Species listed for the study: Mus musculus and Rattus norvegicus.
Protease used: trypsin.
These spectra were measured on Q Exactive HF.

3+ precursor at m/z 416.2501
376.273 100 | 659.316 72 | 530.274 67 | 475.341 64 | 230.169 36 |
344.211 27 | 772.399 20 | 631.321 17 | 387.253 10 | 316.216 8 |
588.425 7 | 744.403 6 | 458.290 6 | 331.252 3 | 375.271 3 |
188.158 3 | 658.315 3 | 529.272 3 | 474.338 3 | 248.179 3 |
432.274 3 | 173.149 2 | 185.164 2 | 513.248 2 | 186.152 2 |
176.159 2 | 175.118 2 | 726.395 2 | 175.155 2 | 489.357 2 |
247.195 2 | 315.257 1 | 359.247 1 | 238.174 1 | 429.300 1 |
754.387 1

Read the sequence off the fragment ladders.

The 3+ precursor ion, m/z 416.2501, has neutral mass 1245.728 Da.

Series: y; read from: C-terminus; start: water plus a proton (19.018):
y1 376.273: +357.255 = K(+229.16)
y2 475.341: +99.068 = V
y3 588.425: +113.084 = L/I
Last y -> MH+ (whole peptide): 658.31 = an unassigned stretch

Start at 1.007 (a proton) and follow the b series from the N-terminus:
b1 344.211: +343.204 = N with the terminal +229.16
b(n) 530.274: +186.063 = a mass that would fit W, or A + D, or E + G
b(n) 659.316: +129.042 = E
b(n) 772.399: +113.083 = L/I
The gap from the last b ion to the whole peptide (MH+, less water) is 456.33, which corresponds to a mass that would fit K(+229.16) + V

That gives (tmt)-N[186.063]ELVK(tmt); these steps do not settle the rest. L is written for L/I.

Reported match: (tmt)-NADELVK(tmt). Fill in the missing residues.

Gap 186.063 -> AD (186.064)
Total: 1245.733 Da calculated, 1245.728 Da from the precursor.

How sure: fairly confident
Peaks accounted for: 230.169 is whole tag; 238.174 is y2++; 316.216 is a1; 344.211 is b1; 359.247 is y1-NH3; 376.273 is y1; 387.253 is a2; 475.341 is y2; 513.248 is b3-NH3; 530.274 is b3; 588.425 is y3; 631.321 is a4; 659.316 is b4; 744.403 is a5; 754.387 is b5-H2O; 772.399 is b5